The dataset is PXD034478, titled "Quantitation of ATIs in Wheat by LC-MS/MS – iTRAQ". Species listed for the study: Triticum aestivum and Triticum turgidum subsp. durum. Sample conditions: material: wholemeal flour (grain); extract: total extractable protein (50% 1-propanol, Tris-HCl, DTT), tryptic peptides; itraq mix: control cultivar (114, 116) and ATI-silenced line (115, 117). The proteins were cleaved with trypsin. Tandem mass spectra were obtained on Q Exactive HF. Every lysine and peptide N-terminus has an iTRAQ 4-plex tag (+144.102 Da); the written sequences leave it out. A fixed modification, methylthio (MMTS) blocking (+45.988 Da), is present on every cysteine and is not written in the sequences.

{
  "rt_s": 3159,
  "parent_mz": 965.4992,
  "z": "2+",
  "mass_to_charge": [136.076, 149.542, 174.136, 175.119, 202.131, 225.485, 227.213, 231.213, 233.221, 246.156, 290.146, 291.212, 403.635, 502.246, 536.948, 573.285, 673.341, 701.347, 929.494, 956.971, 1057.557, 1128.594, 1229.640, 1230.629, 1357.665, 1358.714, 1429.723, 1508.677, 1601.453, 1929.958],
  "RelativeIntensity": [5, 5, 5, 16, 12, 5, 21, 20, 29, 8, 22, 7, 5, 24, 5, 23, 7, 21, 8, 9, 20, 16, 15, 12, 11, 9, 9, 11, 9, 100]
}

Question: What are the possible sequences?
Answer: GWNAQTAGAAAVLVADDR
How sure: 0.99

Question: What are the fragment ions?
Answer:
175.119 y1
290.146 y2
929.494 y9
1057.557 y11
1128.594 y12
1229.640 y13
202.131 b1
502.246 b3
573.285 b4
701.347 b5
174.136 a1
956.971 precursor-NH3²⁺

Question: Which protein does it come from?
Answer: PA domain-containing protein (TRITD_2Bv1G036540, A0A9R1PEW4, Triticum turgidum), residues 250 to 267; it is shared, with other genes numbering 5.

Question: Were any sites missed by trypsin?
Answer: No missed sites.